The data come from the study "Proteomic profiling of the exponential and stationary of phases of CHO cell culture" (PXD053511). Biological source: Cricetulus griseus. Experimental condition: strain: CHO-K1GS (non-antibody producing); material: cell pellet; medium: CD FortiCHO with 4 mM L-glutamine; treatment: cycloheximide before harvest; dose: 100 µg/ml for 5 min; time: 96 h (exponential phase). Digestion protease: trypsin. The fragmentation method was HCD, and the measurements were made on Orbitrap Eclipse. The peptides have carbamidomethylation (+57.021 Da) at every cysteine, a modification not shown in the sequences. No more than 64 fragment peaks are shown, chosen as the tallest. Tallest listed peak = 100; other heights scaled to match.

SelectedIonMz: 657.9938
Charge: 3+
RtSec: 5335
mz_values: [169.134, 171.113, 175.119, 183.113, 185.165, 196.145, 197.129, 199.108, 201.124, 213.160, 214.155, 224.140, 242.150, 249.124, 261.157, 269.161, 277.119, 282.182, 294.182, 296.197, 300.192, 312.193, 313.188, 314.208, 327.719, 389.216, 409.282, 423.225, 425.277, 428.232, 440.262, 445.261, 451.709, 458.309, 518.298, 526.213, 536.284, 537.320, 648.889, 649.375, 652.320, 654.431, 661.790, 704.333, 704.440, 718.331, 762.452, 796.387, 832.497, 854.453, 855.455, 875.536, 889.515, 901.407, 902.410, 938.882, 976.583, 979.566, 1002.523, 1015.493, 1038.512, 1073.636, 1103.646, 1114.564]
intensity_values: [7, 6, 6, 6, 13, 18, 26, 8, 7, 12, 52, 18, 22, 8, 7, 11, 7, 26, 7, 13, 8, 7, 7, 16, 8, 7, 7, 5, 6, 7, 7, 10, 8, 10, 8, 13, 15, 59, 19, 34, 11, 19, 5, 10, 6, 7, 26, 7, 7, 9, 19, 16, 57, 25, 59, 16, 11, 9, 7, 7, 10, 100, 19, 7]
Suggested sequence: DNHLLGTFDLTGIPPAPR plus a calcium ion in place of two protons (+37.947 Da), site not determined [40%]
Peak labels:
* 175.119 = y1
* 440.262 = y4
* 537.320 = y5
* 269.161 = y5^2+
* 526.213 = b9^2+
* 661.790 = b12^2+
* 718.331 = b13^2+
* 652.320 = prec-NH3^3+